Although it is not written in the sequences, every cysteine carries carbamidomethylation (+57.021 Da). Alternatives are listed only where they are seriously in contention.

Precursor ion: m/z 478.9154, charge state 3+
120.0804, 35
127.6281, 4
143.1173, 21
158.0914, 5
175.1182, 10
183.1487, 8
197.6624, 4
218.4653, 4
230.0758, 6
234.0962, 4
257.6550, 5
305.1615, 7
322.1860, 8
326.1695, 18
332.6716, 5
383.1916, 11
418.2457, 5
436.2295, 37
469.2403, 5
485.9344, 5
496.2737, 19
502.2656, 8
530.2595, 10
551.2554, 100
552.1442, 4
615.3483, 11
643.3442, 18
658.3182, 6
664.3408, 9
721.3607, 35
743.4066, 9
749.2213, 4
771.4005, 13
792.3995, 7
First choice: LPLDGFAGIDNFR
Certainty: near certain
Other candidates: none close
PTMs: none
Elemental formula: C66H99N17O19
Monoisotopic mass: 1433.7303 Da
Error: -4.1 ppm
Share of listed intensity explained: 83%
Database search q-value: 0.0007
Protein: Putative streptogramin lyase (NVIE_003330, A0A060HCR5)
Measured neutral mass: 1433.724 Da
Order not shown by the fragments: L1-G5
Fragment ions:
ion	m/z
y1	175.1182
y2	322.1860
y3	436.2295
y4	551.2554
y5	664.3408
y5(2+)	332.6716
y6	721.3607
y7	792.3995
b5	496.2737
b6	643.3442
b8	771.4005
y1-NH3	158.0914
y2-NH3	305.1615
a2	183.1487
a6	615.3483
a8	743.4066
internal DN	230.0758
internal PLD	326.1695
internal PLDG	383.1916
internal PLDGF	530.2595
immonium F	120.0804

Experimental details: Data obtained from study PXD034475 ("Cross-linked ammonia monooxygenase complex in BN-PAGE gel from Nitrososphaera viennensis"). Sample species: Nitrososphaera viennensis EN76. The digesting enzyme was trypsin. MS instrument: Q Exactive HF | fragmentation: HCD.